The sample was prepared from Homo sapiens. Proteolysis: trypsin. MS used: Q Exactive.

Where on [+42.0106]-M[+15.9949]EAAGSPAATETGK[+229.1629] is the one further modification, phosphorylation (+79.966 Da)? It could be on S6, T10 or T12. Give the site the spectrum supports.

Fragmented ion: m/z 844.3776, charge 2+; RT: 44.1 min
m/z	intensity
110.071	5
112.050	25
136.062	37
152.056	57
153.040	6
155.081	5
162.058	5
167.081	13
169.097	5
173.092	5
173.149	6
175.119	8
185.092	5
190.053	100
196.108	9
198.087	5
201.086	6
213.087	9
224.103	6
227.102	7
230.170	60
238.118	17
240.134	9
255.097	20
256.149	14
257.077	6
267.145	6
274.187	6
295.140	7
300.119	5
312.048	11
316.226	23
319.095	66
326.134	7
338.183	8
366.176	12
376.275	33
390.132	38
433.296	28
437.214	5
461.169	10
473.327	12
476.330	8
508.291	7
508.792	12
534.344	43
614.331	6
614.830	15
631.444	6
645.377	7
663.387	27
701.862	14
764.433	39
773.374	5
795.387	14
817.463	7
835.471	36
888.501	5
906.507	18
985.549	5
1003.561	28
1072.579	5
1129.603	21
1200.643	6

Take y(5) at 764.433, y(6) at 835.471 and y(8) at 1003.561: this evidence fits S6 and not T10. y(3) at 534.344, y(5) at 764.433 and y(6) at 835.471 can be matched with the modification on S6, but not with it on T12. S6 is the modified position, so the peptide reads [+42.0106]-M[+15.9949]EAAGS[+79.9663]PAATETGK[+229.1629].

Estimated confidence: almost certain, 99%
Ion assignments: 155.081 int. AT-H2O; 162.058 a(1); 169.097 int. PA; 173.092 int. AT; 190.053 b(1); 201.086 int. EA; 230.170 tag ion; 240.134 int. PAA; 255.097 b(2)-CH4SO; 319.095 b(2); 326.134 b(3)-CH4SO; 376.275 y(1); 390.132 b(3); 433.296 y(2); 461.169 b(4); 534.344 y(3); 645.377 y(4)-H2O; 663.387 y(4); 764.433 y(5); 795.387 precursor-H3PO4²⁺; 817.463 y(6)-H2O; 835.471 y(6); 888.501 y(7)-H2O; 906.507 y(7); 985.549 y(8)-H2O; 1003.561 y(8); 1072.579 y(9)-H3PO4; 1129.603 y(10)-H3PO4; 1200.643 y(11)-H3PO4